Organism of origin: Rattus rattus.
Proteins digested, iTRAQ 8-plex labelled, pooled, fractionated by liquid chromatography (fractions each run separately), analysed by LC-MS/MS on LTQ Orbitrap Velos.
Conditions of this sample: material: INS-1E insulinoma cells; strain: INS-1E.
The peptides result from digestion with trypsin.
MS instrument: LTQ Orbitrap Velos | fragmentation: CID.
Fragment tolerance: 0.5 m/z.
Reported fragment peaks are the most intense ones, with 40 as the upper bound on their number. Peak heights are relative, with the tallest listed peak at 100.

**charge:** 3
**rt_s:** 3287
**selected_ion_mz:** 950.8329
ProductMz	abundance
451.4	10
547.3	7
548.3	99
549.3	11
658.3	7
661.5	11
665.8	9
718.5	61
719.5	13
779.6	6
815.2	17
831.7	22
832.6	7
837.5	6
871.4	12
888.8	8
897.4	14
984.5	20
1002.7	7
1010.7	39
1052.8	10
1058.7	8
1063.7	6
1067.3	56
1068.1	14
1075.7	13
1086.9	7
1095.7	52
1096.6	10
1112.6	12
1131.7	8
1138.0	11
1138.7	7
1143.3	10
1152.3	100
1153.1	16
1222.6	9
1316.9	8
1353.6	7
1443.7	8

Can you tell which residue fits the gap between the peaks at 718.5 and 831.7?
The observed gap, 113.2, agrees with the residue mass of leucine or isoleucine (L/I), 113.1.

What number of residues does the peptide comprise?
19 residues.

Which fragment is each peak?
451.4 is y1 +K[+304.2054], 548.3 is y2 +P, 661.5 is y3 +L, 718.5 is y4 +G, 831.7 is y5 +I, 1075.7 is y7 +DE, 1222.6 is y8 +M[+15.9949], 658.3 is b3 +[+304.2054]-HTD, 871.4 is b5 +NV, 984.5 is b6 +I, 1112.6 is b7 +Q, 665.8 is b8²⁺ +W[+31.9898], 1443.7 is b9 +L, 779.6 is b10²⁺ +N, 815.2 is b11²⁺ +A, 888.8 is b12²⁺ +M[+15.9949], 1010.7 is b14²⁺ +DE, 1067.3 is b15²⁺ +I, 1095.7 is b16²⁺ +G, 1152.3 is b17²⁺ +L, 1143.3 is b17-H2O²⁺, 549.3 is y2 M+1, 719.5 is y4 M+1, 832.6 is y5 M+1

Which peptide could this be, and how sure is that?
{"[+304.2054]-HTDNVIQW[+31.9898]LNAM[+15.9949]DEIGLPK[+304.2054]": "90%"}

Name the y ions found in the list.
y1, y2, y3, y4, y5, y7 and y8.